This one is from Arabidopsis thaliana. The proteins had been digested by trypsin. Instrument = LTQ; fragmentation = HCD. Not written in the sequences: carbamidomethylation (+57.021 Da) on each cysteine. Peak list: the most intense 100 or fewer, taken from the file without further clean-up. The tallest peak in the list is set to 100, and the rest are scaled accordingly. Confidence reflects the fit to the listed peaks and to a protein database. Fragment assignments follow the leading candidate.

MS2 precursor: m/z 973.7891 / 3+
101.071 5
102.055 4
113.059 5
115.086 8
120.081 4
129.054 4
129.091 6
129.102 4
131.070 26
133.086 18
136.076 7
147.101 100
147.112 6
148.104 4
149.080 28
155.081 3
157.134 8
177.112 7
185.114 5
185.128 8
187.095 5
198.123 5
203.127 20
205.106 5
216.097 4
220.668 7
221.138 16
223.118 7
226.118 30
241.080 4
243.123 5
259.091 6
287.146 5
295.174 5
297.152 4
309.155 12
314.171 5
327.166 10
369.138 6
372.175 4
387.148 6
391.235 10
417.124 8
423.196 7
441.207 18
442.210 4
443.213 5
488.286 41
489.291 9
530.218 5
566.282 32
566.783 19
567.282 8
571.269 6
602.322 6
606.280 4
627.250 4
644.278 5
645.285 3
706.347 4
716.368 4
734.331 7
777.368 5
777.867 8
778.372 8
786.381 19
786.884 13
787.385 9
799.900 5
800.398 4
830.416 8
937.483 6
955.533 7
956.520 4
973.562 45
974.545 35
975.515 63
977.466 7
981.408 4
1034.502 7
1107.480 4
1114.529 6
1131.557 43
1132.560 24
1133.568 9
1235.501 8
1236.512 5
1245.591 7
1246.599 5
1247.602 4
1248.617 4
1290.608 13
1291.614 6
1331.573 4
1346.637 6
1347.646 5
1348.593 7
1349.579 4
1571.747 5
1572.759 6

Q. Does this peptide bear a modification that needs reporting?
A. No modification to report.

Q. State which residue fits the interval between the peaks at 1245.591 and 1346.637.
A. Taking the difference yields 101.046, in agreement with threonine (T), residue mass 101.048.

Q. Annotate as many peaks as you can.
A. 147.112 -> y1 +K, 391.235 -> y3 +PF, 488.286 -> y4 +P, 602.322 -> y5 +N, 716.368 -> y6 +N, 830.416 -> y7 +N, 977.466 -> y8 +F, 1034.502 -> y9 +G, 1131.557 -> y10 +P, 566.282 -> y10^2+, 1245.591 -> y11 +N, 1346.637 -> y12 +T, 1571.747 -> y14 +PQ, 786.381 -> y14^2+, 185.128 -> b2 +AL, 314.171 -> b3 +E, 443.213 -> b4 +E, 571.269 -> b5 +Q, 734.331 -> b6 +Y, 1235.501 -> b11, 1348.593 -> b12 +L, 129.102 -> y1-H2O, 1114.529 -> y10-NH3, 777.368 -> y14-H2O^2+, 777.867 -> y14-NH3^2+, 1331.573 -> b12-NH3, 157.134 -> a2, 309.155 -> internal NPP, 327.166 -> internal PQT, 369.138 -> internal EEQ-H2O, 372.175 -> internal LEE, 387.148 -> internal EEQ, 423.196 -> internal NNPP, 441.207 -> internal PQTN, 644.278 -> internal PGFNNN, 101.071 -> imm(Q), 102.055 -> imm(E), 120.081 -> imm(F), 136.076 -> imm(Y), 442.210 -> internal PQTN isotope, 489.291 -> y4 isotope, 566.783 -> y10^2+ isotope, 567.282 -> y10^2+ 2nd isotope, 645.285 -> internal PGFNNN isotope, 778.372 -> y14-NH3^2+ isotope, 786.884 -> y14^2+ isotope, 787.385 -> y14^2+ 2nd isotope, 1132.560 -> y10 isotope, 1133.568 -> y10 2nd isotope, 1236.512 -> b11 isotope, 1246.599 -> y11 isotope, 1247.602 -> y11 2nd isotope, 1347.646 -> y12 isotope, 1572.759 -> y14 isotope

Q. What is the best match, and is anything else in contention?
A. {"ALEEQYGGEEELPQTNPGFNNNPPFK": "almost certain"}

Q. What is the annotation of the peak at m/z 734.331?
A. m/z 734.331 is due to b6, that is, the first 6 residues (ALEEQY), charge 1+.

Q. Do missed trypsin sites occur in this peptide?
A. Missed cleavages: none.

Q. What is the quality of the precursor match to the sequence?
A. With a calculated m/z of 973.7859, the error comes to +3.3 ppm.